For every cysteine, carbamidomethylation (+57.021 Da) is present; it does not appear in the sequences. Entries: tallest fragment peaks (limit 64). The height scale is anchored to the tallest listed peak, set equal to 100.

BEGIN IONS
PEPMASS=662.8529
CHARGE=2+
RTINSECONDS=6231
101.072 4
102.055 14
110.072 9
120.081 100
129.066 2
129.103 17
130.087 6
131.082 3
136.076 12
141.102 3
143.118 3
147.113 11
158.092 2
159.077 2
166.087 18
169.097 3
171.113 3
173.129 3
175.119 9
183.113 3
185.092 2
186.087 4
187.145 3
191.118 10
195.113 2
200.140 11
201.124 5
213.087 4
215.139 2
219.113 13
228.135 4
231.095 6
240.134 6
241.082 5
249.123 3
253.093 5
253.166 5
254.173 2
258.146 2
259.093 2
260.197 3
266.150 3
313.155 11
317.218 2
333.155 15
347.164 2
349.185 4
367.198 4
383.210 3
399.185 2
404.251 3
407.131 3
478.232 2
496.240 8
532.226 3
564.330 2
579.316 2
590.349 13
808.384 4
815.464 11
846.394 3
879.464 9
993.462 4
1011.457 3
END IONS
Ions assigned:
120.08	imm(F)
129.10	y1-H2O
130.09	y1-NH3
147.11	y1
191.12	a2
219.11	b2
240.13	int. LSG-H2O
258.15	int. LSG
260.20	y2
317.22	y3
333.16	b3
367.20	y7-H2O++
404.25	y4
815.46	y9-CH4SO
879.46	y9
Candidate: FANIGASM[+15.9949]LSGLK
Match confidence: near certain
Mods: oxidation on M8; Chemical formula: C58H97N15O18S; Precursor error: +4.2 ppm; Explained intensity: 48%; Bond coverage: 7 of 12; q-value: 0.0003; Organism: Caenorhabditis elegans; Order not shown by the fragments: F1-A2, G5-L9

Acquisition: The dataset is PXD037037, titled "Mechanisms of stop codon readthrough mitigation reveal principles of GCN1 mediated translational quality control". Organisms in this study: Caenorhabditis elegans and Homo sapiens. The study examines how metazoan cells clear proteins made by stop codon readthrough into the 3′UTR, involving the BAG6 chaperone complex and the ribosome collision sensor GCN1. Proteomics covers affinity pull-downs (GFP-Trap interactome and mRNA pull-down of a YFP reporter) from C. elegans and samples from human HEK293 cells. Proteins were subjected to digestion with trypsin. Acquisition details: instrument Q Exactive HF, fragmentation HCD.